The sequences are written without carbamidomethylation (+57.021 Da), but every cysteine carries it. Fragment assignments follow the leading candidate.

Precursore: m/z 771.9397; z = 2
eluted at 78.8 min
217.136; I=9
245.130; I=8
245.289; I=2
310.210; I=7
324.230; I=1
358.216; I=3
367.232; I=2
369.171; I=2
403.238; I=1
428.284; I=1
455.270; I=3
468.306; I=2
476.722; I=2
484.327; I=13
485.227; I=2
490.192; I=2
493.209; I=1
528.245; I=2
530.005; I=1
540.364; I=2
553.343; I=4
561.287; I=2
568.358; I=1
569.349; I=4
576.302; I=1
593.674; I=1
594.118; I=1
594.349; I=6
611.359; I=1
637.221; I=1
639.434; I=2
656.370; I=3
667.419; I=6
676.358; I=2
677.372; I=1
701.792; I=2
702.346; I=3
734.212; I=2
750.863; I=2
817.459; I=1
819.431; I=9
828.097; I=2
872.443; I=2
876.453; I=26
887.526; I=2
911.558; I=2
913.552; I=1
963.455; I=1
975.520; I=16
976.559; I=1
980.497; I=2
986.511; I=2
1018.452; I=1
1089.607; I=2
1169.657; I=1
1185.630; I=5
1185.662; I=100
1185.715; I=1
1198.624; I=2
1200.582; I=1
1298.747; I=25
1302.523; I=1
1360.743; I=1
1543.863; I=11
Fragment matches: 217.136 is a2 | 245.130 is b2 | 310.210 is int PIV | 324.230 is int ILP | 358.216 is b3 | 367.232 is int PIVG | 455.270 is b4 | 484.327 is y4 | 568.358 is b5 | 656.370 is y6 | 667.419 is b6 | 819.431 is y7 | 876.453 is y8 | 975.520 is y9 | 1185.662 is y11 | 1298.747 is y12
Rank 1: MILPIVGYGDPVLR
Confidence in the match: very high
Lower-ranked matches: nothing close
PTMs: none | Formula: C72H119N17O18S | Theoretical neutral mass: 1541.8640 Da | Precursor error: +0.6 ppm | Explained intensity: 71% | Backbone bonds with an ion: 8 of 13 | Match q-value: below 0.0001 | Protein's organism: Flavobacterium johnsoniae | Precursor neutral mass: 1541.865 Da | Stretches of unproven order: M1-I2, G9-D10, P11-R14

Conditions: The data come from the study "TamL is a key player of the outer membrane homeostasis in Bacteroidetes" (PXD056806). The sample analysed here came from Flavobacterium johnsoniae. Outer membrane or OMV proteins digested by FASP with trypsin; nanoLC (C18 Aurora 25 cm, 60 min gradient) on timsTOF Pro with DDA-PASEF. Recorded for this sample: medium: CYE medium. Digest: trypsin. Instrument | timsTOF Pro.